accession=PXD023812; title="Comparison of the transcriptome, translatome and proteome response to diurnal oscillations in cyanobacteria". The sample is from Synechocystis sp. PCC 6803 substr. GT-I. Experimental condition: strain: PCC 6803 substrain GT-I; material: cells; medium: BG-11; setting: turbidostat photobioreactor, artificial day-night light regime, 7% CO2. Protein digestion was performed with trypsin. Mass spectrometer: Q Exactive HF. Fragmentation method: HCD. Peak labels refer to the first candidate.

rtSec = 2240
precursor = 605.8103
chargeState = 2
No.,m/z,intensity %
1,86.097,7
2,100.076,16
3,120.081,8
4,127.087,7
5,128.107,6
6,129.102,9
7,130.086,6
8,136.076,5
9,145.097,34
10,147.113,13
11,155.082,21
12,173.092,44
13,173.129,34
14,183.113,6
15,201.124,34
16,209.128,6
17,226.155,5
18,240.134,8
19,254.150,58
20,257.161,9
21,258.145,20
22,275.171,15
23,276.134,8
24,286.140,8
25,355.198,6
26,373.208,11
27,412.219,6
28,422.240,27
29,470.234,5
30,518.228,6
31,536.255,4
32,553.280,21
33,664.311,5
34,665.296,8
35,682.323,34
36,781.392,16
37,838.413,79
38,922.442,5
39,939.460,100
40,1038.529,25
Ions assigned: [(147.113, "y(1) +K"), (275.171, "y(2) +Q"), (422.240, "y(3) +F"), (553.280, "y(4) +M"), (682.323, "y(5) +E"), (781.392, "y(6) +V"), (838.413, "y(7) +G"), (939.460, "y(8) +T"), (470.234, "y(8)++"), (1038.529, "y(9) +V"), (173.092, "b(2) +AT"), (373.208, "b(4) +VT"), (129.102, "y(1)-H2O"), (130.086, "y(1)-NH3"), (257.161, "y(2)-H2O"), (258.145, "y(2)-NH3"), (536.255, "y(4)-NH3"), (664.311, "y(5)-H2O"), (665.296, "y(5)-NH3"), (922.442, "y(8)-NH3"), (155.082, "b(2)-H2O"), (254.150, "b(3)-H2O"), (355.198, "b(4)-H2O"), (412.219, "b(5)-H2O"), (145.097, "a(2)"), (173.129, "internal TV-CO"), (183.113, "internal TV-H2O"), (201.124, "internal TV"), (276.134, "internal FQ"), (286.140, "internal GVE"), (120.081, "imm(F)")]
Candidates:
* ATVTGVEMFQK, 0.99
Modified residues: none
Intensity explained: 91%
Backbone bonds with an ion: 9 of 10
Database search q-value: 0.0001
Stretches of unproven order: A1-T2